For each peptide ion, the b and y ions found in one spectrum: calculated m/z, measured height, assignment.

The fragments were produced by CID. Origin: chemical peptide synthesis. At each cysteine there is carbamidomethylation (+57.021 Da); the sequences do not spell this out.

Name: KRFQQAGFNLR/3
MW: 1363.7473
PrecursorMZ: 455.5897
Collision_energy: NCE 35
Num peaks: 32
175.12 3 y1
201.63 1 y3++
216.64 1 b3++
275.16 3 y4++
280.67 12 b4++
285.20 2 b2
288.20 5 y2
303.67 4 y5++
339.19 2 y6++
344.70 3 b5++
380.22 9 b6++
402.25 21 y3
403.22 5 y7++
408.73 3 b7++
432.27 5 b3
467.25 2 y8++
482.26 2 b8++
539.28 3 b9++
540.78 2 y9++
549.31 23 y4
560.33 8 b4
595.83 2 b10++
606.34 100 y5
618.83 9 y10++
677.37 35 y6
688.39 3 b5
759.43 1 b6
805.43 4 y7
816.45 1 b7
963.52 1 b8
1077.56 1 b9
1080.56 1 y9

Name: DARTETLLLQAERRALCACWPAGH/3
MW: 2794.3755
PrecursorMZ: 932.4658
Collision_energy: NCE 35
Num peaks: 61
284.14 3 y3
284.14 3 y5++
287.14 1 b5++
343.17 6 b3
364.15 1 y6++
381.19 38 y4
394.20 1 b7++
399.67 2 y7++
444.22 4 b4
450.74 2 b8++
507.28 2 b9++
536.23 1 y9++
567.27 14 y5
571.31 1 b10++
571.75 1 y10++
573.26 19 b5
606.83 2 b11++
649.80 1 y11++
671.35 2 b12++
674.31 5 b6
727.85 100 y12++
749.40 15 b13++
787.39 8 b7
792.37 5 y13++
798.34 15 y7
827.46 19 b14++
827.89 19 y14++
862.97 15 b15++
891.92 7 y15++
900.48 25 b8
919.52 5 b16++
948.46 7 y16++
958.37 6 y8
999.53 31 b17++
1005.00 14 y17++
1013.56 18 b9
1061.54 43 y18++
1071.45 15 y9
1112.07 99 y19++
1115.06 7 b19++
1141.62 26 b10
1142.49 43 y10
1176.59 44 y20++
1208.10 18 b20++
1212.66 15 b11
1227.11 93 y21++
1256.63 5 b21++
1292.15 11 b22++
1298.59 24 y11
1320.66 16 b23++
1340.68 2 y23++
1341.70 76 b12
1454.69 2 y12
1497.80 2 b13
1583.73 1 y13
1653.90 1 b14
1654.77 1 y14
1724.94 1 b15
1782.83 1 y15
1838.02 1 b16
1895.91 1 y16

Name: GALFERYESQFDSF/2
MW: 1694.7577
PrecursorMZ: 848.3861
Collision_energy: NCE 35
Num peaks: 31
242.15 1 b3
253.12 3 y2
368.15 4 y3
389.22 2 b4
515.21 18 y4
518.26 3 b5
527.25 2 b9++
589.76 1 y9++
591.28 9 b10++
643.27 7 y5
654.28 1 y10++
664.82 8 b11++
674.36 10 b6
722.33 60 b12++
727.81 5 y11++
730.30 32 y6
765.85 100 b13++
784.36 5 y12++
819.88 2 y13++
837.43 4 b7
859.35 2 y7
966.47 58 b8
1022.41 5 y8
1053.50 17 b9
1178.51 4 y9
1181.56 48 b10
1307.55 3 y10
1328.63 22 b11
1443.65 9 b12
1454.62 1 y11
1530.69 1 b13

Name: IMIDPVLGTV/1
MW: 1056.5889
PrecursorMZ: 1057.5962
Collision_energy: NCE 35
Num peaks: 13
358.22 1 b3
389.24 2 y4
473.24 7 b4
488.31 1 y5
570.30 2 b5
585.36 51 y6
669.36 62 b6
700.39 16 y7
782.45 100 b7
813.47 6 y8
839.47 46 b8
940.52 81 b9
944.51 1 y9

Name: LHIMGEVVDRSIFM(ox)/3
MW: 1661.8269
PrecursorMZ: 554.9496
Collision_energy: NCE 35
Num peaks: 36
166.05 9 y1
248.14 1 b4++
251.15 2 b2
313.12 66 y2
335.17 1 y5++
341.17 1 b6++
364.23 1 b3
390.71 9 b7++
392.69 2 y6++
426.21 8 y3
440.24 19 b8++
442.22 30 y7++
491.75 6 y8++
495.27 1 b4
497.75 5 b9++
513.24 7 y4
575.81 22 b10++
584.79 1 y10++
619.32 18 b11++
650.31 1 y11++
669.34 5 y5
675.86 69 b12++
681.34 11 b6
706.85 2 y12++
749.40 100 b13++
775.38 1 y13++
780.41 33 b7
784.37 37 y6
879.48 2 b8
883.43 12 y7
982.50 1 y8
994.50 1 b9
1150.60 1 b10
1168.57 1 y10
1237.64 1 b11
1350.72 1 b12

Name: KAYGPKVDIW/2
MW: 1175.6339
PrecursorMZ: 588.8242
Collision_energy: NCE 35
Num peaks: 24
200.14 4 b2
205.10 24 y1
259.14 1 b5++
318.18 14 y2
323.19 1 b6++
363.20 12 b3
372.72 2 b7++
407.73 1 y7++
420.22 7 b4
430.24 13 b8++
433.21 2 y3
486.78 100 b9++
489.26 1 y8++
517.28 2 b5
532.28 2 y4
645.37 9 b6
660.37 2 y5
744.44 15 b7
757.42 10 y6
814.45 13 y7
859.47 34 b8
972.55 62 b9
977.51 23 y8
1048.55 27 y9

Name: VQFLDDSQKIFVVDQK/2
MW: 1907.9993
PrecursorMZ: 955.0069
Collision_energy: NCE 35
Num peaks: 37
275.17 7 y2
375.20 10 b3
390.20 17 y3
488.29 5 b4
489.27 20 y4
531.27 1 b9++
588.34 18 y5
596.34 1 y10++
603.31 5 b5
653.85 2 y11++
661.34 4 b11++
710.88 8 b12++
711.37 8 y12++
718.34 8 b6
735.40 41 y6
760.41 2 b13++
767.91 6 y13++
805.37 5 b7
841.44 44 y14++
848.49 27 y7
881.95 6 b15++
905.47 7 y15++
933.43 16 b8
976.58 13 y8
1061.53 10 b9
1104.64 6 y9
1174.61 41 b10
1191.67 27 y10
1306.70 26 y11
1321.68 27 b11
1420.75 32 b12
1421.73 35 y12
1519.82 36 b13
1534.81 12 y13
1634.84 100 b14
1681.88 10 y14
1762.90 4 b15

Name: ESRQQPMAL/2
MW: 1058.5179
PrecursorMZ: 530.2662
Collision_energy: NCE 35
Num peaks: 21
203.14 8 y2
217.08 1 b2
251.12 1 b4++
315.15 1 b5++
334.18 1 y3
363.68 1 b6++
373.18 2 b3
422.23 1 y7++
429.20 16 b7++
431.23 37 y4
464.72 100 b8++
465.74 3 y8++
501.24 3 b4
559.29 1 y5
629.30 29 b5
687.35 1 y6
726.35 1 b6
843.45 1 y7
857.39 13 b7
928.43 2 b8
930.48 1 y8

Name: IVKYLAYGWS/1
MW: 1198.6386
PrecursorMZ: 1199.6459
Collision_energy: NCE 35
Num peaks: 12
504.32 5 b4
512.21 1 y4
583.25 1 y5
617.40 7 b5
688.44 19 b6
696.34 15 y6
851.50 39 b7
859.40 4 y7
908.52 30 b8
987.49 10 y8
1086.56 1 y9
1094.60 100 b9

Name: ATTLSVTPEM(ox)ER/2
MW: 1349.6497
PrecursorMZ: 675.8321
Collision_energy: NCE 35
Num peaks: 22
274.14 1 b3
304.16 1 y2
387.22 7 b4
439.21 1 y7++
451.20 2 y3
474.26 6 b5
482.72 1 y8++
539.27 3 y9++
573.32 18 b6
580.24 1 y4
589.79 11 y10++
640.31 2 y11++
677.29 1 y5
771.42 1 b8
778.34 100 y6
877.41 26 y7
900.47 1 b9
964.44 33 y8
1047.50 1 b10
1077.52 3 y9
1176.55 1 b11
1178.57 1 y10

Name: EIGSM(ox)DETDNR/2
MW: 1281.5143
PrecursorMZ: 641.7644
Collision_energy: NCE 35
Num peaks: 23
243.13 6 b2
289.16 46 y2
300.16 1 b3
317.64 1 y5++
375.16 1 y6++
387.19 4 b4
404.19 72 y3
448.67 15 y7++
492.19 22 y8++
505.24 98 y4
520.70 100 y9++
534.22 5 b5
577.24 14 y10++
634.28 27 y5
649.25 1 b6
749.31 94 y6
778.29 7 b7
879.34 10 b8
896.34 26 y7
983.37 8 y8
994.37 23 b9
1040.39 45 y9
1108.41 4 b10

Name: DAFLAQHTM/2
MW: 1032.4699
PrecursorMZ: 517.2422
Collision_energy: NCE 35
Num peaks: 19
150.06 2 y1
187.07 8 b2
251.11 6 y2
294.13 20 y5++
334.14 63 b3
350.68 1 y6++
388.16 27 y3
392.19 1 b7++
424.21 72 y7++
442.72 7 b8++
447.22 50 b4
459.73 2 y8++
587.26 100 y5
646.32 14 b6
700.34 64 y6
783.38 8 b7
847.41 18 y7
884.43 11 b8
918.45 1 y8